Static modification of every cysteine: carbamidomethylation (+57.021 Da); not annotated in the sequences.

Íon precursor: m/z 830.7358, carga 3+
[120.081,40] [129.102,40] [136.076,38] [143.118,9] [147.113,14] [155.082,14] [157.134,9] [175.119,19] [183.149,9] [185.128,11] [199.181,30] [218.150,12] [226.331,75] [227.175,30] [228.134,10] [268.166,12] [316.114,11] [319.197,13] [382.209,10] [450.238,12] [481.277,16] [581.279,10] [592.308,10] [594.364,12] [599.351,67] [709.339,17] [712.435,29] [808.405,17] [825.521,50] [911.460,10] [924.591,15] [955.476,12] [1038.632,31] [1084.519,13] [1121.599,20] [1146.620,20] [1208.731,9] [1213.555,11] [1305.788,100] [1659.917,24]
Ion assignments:
120.081 imm. F
136.076 imm. Y
175.119 y(1)+
911.460 y(7)+
1121.599 y(9)+
Interpretation: NTFEVFPMTSSGAPISEYPFIR (60%) or ILLNACCPGWVRTDMTGPEATK (5%)
The fragments do not clearly separate these candidates.
Measured neutral mass: 2489.186 Da
Probable co-eluting peptide: ILEPGLNVLIPVLDR/2 at m/z 831.00, with b(2)+ 227.175, y(5)+ 599.351, y(6)+ 712.435, y(7)+ 825.521, y(8)+ 924.591, y(9)+ 1038.632, y(11)+ 1208.731, y(12)+ 1305.788

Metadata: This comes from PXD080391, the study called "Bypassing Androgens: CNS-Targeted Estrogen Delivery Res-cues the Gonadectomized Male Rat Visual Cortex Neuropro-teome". The sample analysed here came from Rattus norvegicus. Conditions of this sample: strain: Brown Norway; material: visual cortex; treatment: orchiectomy. The digest was prepared with trypsin. Mass spectrometer used: Orbitrap Exploris 480.